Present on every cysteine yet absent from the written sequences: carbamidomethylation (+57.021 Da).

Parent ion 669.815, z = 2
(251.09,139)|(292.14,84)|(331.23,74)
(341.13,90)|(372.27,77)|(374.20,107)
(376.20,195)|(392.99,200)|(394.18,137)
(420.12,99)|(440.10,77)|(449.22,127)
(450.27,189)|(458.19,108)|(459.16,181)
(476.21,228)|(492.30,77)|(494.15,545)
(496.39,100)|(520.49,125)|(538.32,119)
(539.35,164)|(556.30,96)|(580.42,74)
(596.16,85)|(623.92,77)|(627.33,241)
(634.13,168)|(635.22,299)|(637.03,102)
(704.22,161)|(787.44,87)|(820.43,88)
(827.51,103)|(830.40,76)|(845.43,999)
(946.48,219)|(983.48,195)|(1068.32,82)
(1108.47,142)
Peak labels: y4 at 420.12, y7 at 635.22, y9 at 845.43, y10 at 946.48, b3 at 392.99, b4 at 494.15, b6 at 704.22, b3-NH3 at 376.20, b4-H2O at 476.21, b8-H2O at 830.40
Interpretation: NDYTPISGAN(+0.98)GTK (confidence 80%)

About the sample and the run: Derived from Leishmania donovani. Conditions of this sample: strain: HU3; material: promastigote cells; time: mid-logarithmic growth phase; medium: RPMI with 10% fetal bovine serum and hemin. The peptides come from proteins digested with trypsin. The peptides were measured on LTQ Orbitrap Velos. Fragment tolerance: 0.5 m/z.